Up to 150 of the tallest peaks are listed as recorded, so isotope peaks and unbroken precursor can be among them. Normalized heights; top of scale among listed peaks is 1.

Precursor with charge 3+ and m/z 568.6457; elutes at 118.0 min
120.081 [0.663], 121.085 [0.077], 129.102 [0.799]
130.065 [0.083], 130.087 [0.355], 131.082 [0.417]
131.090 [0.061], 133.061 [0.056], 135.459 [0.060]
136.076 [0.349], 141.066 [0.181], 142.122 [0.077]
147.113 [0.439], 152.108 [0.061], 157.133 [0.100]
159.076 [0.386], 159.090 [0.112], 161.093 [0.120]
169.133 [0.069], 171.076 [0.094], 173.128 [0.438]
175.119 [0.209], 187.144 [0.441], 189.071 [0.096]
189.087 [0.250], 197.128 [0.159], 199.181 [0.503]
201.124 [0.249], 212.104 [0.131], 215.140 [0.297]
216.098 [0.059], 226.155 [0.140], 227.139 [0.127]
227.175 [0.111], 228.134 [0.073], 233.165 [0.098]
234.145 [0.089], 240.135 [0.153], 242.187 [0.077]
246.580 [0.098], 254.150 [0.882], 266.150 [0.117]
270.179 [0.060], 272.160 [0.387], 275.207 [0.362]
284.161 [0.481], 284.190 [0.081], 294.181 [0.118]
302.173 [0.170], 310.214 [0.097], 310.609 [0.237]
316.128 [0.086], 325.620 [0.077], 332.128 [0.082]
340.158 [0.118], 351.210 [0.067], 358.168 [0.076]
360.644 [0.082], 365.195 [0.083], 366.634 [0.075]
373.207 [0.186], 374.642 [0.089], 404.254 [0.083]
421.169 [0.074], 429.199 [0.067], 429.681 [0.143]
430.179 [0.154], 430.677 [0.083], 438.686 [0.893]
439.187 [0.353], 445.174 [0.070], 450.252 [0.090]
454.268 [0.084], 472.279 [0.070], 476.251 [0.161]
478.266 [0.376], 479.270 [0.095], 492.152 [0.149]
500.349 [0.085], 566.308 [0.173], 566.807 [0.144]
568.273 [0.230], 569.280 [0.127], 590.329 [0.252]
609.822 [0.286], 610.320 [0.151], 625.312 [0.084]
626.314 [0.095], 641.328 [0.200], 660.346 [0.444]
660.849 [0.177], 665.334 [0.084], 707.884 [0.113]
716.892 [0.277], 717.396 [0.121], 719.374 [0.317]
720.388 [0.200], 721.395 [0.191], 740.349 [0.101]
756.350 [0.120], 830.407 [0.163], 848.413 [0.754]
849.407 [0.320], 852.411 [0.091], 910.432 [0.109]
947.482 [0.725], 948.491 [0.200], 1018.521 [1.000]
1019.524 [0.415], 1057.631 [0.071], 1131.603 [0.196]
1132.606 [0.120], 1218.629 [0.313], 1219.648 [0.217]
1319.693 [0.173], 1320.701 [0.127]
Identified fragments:
147.11,y1+
275.21,y2+
404.25,y3+
590.33,y4+
719.37,y5+
848.41,y6+
947.48,y7+
1018.52,y8+
1131.60,y9+
566.31,y9++
1218.63,y10+
609.82,y10++
1319.69,y11+
660.35,y11++
716.89,y12++
159.08,b2+
272.16,b3+
129.10,y1-H2O+
130.09,y1-NH3+
830.41,y6-H2O+
707.88,y12-H2O++
141.07,b2-H2O+
254.15,b3-H2O+
131.08,a2+
161.09,int(TS-CO)
171.08,int(TS-H2O)
173.13,int(SL-CO)
187.14,int(TI-CO)
189.09,int(TS)
197.13,int(TI-H2O)
199.18,int(IL-CO)
201.12,int(SL)
215.14,int(TI)
227.18,int(IL)
284.16,int(LTS-H2O)
302.17,int(LTS)
316.13,int(EW)
373.21,int(TSLA)
429.20,int(AVEE)
445.17,int(EEW)
159.09,imm W
131.09,y1-NH3+ 13C
566.81,y9++ 13C
610.32,y10++ 13C
660.85,y11++ 13C
717.40,y12++ 13C
948.49,y7+ 13C
1019.52,y8+ 13C
1132.61,y9+ 13C
1320.70,y11+ 13C
Best match: GTILTSLAVEEWEKK
Reliability: 0.99
Modified residues: none
Chemical formula: C77H126N18O25
Calculated mass: 1702.9142 Da
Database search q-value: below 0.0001
Precursor neutral mass: 1702.915 Da
Residues whose order the peaks leave open: G1-T2

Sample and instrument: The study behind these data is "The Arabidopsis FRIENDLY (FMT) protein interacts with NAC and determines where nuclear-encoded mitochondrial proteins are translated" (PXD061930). The biological material was derived from Arabidopsis thaliana. Experimental condition: material: seedlings; time: 8 days growth, 6 h biotin labelling; medium: liquid medium; extract: streptavidin-purified biotinylated proteins, on-bead trypsin digest. The sample was digested using trypsin. Recorded on Q Exactive Plus.